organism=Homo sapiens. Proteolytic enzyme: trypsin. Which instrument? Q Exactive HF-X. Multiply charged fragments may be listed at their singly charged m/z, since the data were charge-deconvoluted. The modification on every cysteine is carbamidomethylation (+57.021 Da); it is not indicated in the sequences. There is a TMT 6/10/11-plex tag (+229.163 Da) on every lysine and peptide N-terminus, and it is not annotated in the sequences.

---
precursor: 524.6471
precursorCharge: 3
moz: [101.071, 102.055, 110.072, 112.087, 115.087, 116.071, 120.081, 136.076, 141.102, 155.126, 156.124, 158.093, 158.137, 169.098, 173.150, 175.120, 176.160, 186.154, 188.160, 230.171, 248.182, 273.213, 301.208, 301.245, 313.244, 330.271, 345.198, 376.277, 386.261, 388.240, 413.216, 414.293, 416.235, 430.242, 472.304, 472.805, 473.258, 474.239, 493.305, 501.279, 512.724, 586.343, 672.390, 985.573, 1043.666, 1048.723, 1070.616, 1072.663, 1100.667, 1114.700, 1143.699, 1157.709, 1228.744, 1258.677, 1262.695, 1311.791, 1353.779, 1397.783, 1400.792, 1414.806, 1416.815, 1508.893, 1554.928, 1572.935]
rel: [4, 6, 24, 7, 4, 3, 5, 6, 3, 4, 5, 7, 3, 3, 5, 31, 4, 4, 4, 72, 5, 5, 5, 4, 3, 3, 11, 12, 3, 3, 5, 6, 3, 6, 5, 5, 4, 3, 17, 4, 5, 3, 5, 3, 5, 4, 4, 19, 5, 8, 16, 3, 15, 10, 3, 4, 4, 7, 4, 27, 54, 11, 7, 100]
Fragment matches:
  101.071 Imm-Q
  112.087 Imm-R-NH3
  158.093 y(1)-NH3
  175.120 y(1)
  230.171 intact tag
  345.198 b(1)
  388.240 a(2)
  413.216 y(4)-NH3
  416.235 b(2)
  430.242 y(4)
  472.304 b(5)²⁺
  472.805 b(5)²⁺ M+1
  473.258 b(3)
  501.279 y(5)
  586.343 b(4)
Putative IDs:
#1 DAGLKQAPASR, probability 0.90
Modified residues: only the fixed ones | Chemical formula: C62[13C]8H120N18[15N]2O20 | Calculated mass: 1570.9197 Da | Mass error: -0.1 ppm | Share of listed intensity explained: 27% | Bonds covered: 8 of 10 | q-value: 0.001 | Organism: Homo sapiens | Observed mass: 1570.919 Da | Stretches of unproven order: P8-S10